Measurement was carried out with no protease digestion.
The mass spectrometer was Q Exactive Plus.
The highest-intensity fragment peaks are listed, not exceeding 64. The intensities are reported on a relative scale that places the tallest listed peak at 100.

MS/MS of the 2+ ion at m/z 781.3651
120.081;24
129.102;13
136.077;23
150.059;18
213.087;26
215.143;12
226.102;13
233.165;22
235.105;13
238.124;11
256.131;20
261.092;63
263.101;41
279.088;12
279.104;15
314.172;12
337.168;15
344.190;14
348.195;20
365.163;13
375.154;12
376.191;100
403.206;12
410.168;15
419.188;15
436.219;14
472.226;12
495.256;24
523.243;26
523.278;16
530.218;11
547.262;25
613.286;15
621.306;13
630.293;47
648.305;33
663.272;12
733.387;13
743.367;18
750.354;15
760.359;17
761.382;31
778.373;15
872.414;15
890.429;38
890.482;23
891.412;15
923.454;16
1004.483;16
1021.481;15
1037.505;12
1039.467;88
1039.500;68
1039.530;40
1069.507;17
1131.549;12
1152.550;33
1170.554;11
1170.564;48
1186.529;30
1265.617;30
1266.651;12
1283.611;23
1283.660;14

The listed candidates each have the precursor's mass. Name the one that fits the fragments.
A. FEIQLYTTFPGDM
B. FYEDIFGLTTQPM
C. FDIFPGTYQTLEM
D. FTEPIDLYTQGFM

It is C, FDIFPGTYQTLEM.

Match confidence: secure
Peak annotations: 120.081 is imm(F), 136.077 is imm(Y), 150.059 is y1, 235.105 is a2, 256.131 is int. PGT, 261.092 is y2-H2O, 263.101 is b2, 279.104 is y2, 348.195 is a3, 376.191 is b3, 760.359 is b7-H2O, 778.373 is b7, 1021.481 is y9-H2O, 1039.467 is y9, 1069.507 is b9, 1152.550 is b10-H2O, 1170.554 is b10, 1186.529 is y10, 1265.617 is b11-H2O, 1283.611 is b11